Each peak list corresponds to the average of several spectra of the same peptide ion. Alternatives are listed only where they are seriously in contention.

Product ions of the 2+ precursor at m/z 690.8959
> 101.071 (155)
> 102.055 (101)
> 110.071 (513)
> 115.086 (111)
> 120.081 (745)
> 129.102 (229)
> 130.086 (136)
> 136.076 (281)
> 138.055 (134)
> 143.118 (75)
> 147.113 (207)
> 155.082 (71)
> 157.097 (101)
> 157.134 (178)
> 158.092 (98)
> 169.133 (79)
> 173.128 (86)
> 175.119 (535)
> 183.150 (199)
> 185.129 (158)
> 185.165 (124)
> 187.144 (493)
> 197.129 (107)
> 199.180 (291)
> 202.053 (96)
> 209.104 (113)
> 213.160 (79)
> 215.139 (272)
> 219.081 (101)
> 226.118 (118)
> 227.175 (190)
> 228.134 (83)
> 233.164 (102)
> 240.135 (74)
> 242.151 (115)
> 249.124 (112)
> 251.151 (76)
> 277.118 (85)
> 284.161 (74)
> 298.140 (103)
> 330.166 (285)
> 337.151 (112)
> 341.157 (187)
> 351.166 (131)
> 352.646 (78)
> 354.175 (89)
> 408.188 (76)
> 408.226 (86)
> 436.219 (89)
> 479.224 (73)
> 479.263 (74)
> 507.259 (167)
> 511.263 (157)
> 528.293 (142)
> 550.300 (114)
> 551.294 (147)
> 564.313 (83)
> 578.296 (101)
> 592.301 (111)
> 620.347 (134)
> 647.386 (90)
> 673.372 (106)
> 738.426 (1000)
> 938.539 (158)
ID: TLDLSIPLPQGAR (confidence 99%)
Mods: none | Chemical formula: C61H105N17O19 | Theoretical neutral mass: 1379.7773 Da | Matched intensity: 33% | Cleavages seen: 6 of 12
Annotation: Q immonium = 101.071 | y1-NH3 = 158.092 | y1 = 175.119 | a2 = 187.144 | b2-H2O = 197.129 | b2 = 215.139 | b3 = 330.166 | internal-PQGA = 354.175 | y5-NH3 = 511.263 | y5 = 528.293 | internal-PLPQGA = 564.313 | y7 = 738.426 | y9 = 938.539

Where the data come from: Material from Escherichia coli was analysed. Peptide fragmentation: HCD.